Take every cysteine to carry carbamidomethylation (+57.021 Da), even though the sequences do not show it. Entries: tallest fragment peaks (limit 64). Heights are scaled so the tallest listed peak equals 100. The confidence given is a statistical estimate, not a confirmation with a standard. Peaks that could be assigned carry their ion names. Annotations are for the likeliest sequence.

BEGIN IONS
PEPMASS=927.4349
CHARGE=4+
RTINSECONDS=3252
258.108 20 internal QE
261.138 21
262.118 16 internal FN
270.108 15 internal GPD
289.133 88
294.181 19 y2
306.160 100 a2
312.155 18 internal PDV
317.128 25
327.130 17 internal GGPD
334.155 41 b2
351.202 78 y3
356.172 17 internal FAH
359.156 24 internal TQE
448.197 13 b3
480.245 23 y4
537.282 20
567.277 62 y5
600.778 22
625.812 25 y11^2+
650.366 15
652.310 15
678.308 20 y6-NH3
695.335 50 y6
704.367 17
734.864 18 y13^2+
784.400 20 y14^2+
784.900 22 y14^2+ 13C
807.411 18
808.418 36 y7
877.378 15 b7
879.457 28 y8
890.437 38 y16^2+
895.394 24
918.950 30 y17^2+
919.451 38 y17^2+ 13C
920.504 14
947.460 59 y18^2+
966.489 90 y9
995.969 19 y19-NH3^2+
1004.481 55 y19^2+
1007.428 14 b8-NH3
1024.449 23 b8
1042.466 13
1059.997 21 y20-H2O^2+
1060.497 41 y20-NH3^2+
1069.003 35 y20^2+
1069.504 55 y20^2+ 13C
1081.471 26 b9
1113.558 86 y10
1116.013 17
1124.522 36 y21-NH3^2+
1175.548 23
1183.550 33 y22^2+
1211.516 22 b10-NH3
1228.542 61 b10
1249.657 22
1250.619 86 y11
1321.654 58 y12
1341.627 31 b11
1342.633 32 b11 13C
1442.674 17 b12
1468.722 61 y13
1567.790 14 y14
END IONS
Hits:
1. WFNEDKGFGFITQENGGPDVFAHFSAIQSEGFK, 0.99
Modifications: none | Matched intensity: 83% | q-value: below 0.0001 | From protein: Cold shock-like protein (VSAL_II0614, B6ERN5) | Protein positions: 10-42 | Measured neutral mass: 3705.710 Da | Residues whose order the peaks leave open: W1-F2, E4-G7, P18-D19, F32-K33

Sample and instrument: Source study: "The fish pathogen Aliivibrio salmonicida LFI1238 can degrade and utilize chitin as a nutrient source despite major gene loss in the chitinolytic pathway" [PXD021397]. Source species: Aliivibrio salmonicida LFI1238. Conditions of this sample: strain: LFI1238; medium: minimal medium with 1% beta-chitin as sole carbon source; time: mid-exponential phase. The protein sample was treated with trypsin for digestion. Fragment spectra were generated by HCD and measured on Q Exactive.